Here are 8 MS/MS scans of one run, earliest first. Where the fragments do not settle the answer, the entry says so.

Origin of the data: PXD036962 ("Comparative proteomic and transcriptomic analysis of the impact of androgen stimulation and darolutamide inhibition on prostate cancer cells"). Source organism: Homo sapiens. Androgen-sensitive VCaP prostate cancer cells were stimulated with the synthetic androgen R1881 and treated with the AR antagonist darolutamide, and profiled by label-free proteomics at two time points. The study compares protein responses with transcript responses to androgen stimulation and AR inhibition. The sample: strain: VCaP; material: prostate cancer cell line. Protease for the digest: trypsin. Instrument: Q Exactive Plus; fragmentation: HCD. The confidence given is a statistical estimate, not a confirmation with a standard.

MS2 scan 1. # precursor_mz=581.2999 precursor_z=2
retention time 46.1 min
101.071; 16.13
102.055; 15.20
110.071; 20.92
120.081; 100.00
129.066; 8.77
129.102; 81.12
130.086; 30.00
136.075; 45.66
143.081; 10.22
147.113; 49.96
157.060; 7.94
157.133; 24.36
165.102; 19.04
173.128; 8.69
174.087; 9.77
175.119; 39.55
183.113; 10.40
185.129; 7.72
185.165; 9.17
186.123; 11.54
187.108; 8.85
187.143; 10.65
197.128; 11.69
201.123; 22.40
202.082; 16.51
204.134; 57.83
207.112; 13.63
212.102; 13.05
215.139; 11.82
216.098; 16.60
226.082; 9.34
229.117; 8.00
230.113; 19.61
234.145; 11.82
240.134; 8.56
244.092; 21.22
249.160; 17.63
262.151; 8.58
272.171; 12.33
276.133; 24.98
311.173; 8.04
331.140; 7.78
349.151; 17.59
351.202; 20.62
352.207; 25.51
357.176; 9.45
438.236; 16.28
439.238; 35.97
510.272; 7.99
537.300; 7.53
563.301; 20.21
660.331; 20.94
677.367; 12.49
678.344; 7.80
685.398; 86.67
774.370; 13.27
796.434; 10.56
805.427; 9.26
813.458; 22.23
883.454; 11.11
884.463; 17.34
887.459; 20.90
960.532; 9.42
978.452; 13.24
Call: NELQMQLASK
Estimated confidence: moderate, 70%
Close rivals: nothing close
Annotation: 147.113: y1 | 234.145: y2 | 677.367: y6 | 805.427: y7 | 244.092: b2 | 357.176: b3 | 129.102: y1-H2O | 130.086: y1-NH3 | 660.331: y6-NH3 | 226.082: b2-H2O | 216.098: a2 | 101.071: imm(Q) | 102.055: imm(E)

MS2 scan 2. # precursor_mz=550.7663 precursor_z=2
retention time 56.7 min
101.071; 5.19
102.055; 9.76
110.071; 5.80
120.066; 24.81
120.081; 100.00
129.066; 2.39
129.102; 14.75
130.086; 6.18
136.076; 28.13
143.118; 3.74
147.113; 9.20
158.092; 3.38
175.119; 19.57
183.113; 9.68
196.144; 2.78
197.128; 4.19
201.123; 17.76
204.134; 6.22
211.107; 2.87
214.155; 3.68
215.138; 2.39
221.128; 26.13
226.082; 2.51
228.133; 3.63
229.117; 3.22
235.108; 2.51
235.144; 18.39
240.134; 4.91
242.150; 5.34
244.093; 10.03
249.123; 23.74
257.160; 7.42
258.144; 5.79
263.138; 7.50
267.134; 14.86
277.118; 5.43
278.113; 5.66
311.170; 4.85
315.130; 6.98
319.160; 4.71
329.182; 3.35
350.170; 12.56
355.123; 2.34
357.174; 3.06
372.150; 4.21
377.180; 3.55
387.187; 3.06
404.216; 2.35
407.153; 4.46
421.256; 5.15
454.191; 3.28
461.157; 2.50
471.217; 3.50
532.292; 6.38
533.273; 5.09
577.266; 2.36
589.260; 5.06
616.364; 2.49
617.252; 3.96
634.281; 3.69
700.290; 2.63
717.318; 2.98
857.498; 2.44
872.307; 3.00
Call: VYNEAGVTFT
Estimated confidence: moderate, 80%
Close rivals: nothing close
Annotation: 120.066: y1 | 267.134: y2 | 263.138: b2 | 377.180: b3 | 577.266: b5 | 634.281: b6 | 102.055: y1-H2O | 249.123: y2-H2O | 350.170: y3-H2O | 617.252: b6-NH3 | 235.144: a2 | 101.071: AG-CO internal | 129.066: AG internal | 183.113: VT-H2O internal | 201.123: VT internal | 226.082: NE-H2O internal | 228.133: AGV internal | 240.134: GVT-H2O internal | 244.093: NE internal | 258.144: GVT internal | 278.113: YN internal | 315.130: NEA internal | 329.182: AGVT internal | 357.174: EAGV internal | 372.150: NEAG internal | 407.153: YNE internal | 120.081: imm(F) | 136.076: imm(Y)

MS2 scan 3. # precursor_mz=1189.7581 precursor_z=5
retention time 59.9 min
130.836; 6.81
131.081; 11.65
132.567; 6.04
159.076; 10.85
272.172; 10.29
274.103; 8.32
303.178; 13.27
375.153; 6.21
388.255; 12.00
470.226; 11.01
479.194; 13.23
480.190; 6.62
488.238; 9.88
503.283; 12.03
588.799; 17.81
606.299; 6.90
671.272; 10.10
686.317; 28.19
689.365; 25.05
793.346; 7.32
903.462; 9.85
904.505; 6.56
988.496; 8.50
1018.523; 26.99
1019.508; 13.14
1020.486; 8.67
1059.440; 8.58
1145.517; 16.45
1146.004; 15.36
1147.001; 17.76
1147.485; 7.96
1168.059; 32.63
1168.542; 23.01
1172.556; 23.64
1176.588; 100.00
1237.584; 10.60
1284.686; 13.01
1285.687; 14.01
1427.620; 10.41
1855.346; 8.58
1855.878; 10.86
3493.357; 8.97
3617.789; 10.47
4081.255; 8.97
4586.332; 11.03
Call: no reliable match

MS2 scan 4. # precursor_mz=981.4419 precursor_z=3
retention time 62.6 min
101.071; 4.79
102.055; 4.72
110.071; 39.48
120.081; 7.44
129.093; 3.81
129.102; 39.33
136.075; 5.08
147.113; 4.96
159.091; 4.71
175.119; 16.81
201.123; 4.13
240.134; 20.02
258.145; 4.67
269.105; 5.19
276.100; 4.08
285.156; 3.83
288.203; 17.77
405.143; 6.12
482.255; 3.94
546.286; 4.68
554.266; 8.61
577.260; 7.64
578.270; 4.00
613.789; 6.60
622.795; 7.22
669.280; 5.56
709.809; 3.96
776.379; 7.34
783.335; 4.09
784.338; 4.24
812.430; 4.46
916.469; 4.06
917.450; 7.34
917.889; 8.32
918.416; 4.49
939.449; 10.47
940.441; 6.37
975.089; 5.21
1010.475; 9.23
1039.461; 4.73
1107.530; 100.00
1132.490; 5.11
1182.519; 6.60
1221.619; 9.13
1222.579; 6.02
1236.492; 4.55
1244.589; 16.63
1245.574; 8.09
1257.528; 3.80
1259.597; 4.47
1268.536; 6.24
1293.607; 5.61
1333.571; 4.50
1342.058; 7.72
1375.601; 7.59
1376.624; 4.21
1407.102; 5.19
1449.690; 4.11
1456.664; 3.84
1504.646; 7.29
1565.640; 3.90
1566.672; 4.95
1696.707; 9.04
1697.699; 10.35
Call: unidentified
A peptide near this m/z would explain some peaks: KEFGDTGEGWETVEMHPAYTEEELR, charge 3, m/z 980.77; its peaks: 175.119: y1 | 258.145: b2 | 288.203: y2 | 546.286: y4 | 577.260: b5 | 776.379: y6 | 1010.475: y8 | 1107.530: y9 | 1244.589: y10 | 1696.707: b15

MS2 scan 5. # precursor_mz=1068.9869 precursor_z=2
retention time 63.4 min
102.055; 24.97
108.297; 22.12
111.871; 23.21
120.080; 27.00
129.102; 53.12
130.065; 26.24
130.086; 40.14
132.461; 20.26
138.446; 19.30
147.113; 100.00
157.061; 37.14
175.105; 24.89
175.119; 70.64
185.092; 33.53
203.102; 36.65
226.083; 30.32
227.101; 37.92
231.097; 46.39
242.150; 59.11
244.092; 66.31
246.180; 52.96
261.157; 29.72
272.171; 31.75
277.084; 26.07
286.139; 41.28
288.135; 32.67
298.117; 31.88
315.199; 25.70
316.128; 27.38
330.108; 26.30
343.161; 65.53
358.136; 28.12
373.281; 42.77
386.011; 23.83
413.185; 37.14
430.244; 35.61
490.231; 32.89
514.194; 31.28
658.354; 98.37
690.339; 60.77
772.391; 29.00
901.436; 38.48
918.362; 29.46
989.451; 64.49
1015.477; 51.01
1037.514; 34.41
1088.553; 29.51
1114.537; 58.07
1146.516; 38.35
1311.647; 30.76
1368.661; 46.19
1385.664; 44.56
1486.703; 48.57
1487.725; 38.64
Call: no peptide assigned

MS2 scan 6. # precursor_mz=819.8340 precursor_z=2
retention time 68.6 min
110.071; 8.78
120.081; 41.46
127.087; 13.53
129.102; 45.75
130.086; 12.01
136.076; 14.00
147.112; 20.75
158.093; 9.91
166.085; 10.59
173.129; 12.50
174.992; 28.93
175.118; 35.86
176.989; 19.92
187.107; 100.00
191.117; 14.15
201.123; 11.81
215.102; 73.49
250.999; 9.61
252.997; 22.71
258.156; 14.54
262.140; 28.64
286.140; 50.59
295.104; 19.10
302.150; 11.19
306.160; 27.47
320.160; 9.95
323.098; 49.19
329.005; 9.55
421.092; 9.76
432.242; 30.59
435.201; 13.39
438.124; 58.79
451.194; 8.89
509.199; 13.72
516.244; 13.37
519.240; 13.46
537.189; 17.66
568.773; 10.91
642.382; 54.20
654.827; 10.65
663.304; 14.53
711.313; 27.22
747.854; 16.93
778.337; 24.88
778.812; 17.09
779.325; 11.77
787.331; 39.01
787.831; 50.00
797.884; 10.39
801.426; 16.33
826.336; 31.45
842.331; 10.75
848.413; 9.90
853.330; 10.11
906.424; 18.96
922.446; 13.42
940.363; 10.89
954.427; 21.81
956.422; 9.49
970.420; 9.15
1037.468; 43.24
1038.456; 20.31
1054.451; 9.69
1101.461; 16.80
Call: unidentified

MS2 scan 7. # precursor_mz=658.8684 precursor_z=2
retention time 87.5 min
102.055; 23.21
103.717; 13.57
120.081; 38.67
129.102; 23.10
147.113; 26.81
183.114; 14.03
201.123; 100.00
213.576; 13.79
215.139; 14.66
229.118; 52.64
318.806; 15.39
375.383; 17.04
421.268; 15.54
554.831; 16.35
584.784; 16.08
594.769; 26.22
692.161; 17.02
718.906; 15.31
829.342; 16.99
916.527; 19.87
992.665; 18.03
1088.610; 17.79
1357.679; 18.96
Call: no peptide assigned

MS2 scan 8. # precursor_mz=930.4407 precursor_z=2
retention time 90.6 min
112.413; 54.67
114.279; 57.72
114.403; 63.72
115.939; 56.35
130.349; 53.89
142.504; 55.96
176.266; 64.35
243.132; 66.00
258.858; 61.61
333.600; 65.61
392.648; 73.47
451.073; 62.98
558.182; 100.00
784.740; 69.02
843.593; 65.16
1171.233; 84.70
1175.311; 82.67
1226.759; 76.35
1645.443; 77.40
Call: unassigned